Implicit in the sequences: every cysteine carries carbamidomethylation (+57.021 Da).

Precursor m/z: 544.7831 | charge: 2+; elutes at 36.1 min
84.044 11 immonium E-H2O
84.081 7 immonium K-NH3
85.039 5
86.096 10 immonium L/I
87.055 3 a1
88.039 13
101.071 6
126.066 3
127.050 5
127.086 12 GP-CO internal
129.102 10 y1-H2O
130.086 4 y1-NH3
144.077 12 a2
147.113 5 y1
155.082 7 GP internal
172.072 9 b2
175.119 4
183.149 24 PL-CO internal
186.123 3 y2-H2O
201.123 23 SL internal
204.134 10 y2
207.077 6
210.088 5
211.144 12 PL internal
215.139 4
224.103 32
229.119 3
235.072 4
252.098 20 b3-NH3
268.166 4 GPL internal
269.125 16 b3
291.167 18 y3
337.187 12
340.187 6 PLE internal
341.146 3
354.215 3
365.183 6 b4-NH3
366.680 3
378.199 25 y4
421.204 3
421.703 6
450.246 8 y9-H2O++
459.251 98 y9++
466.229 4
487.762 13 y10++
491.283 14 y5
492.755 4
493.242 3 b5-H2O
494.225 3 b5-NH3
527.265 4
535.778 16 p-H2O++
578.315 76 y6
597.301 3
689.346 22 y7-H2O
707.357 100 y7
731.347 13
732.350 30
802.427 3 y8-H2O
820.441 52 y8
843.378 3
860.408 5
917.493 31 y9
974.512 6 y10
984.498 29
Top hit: NGPLESLSSGK (confidence 0.99)
Chemical formula: C45H77N13O18; Theoretical neutral mass: 1087.5510 Da; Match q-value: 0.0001

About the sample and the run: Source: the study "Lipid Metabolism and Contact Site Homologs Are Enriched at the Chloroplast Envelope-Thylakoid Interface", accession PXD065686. organism=Lathyrus oleraceus. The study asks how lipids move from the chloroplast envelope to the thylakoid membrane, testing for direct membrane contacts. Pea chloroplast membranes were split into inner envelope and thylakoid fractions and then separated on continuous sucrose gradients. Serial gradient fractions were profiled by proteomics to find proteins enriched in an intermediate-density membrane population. Recorded for this sample: material: chloroplast membrane fraction; extract: sucrose gradient membrane fraction, in-gel tryptic digest. Protease: trypsin. Measured on Orbitrap Eclipse.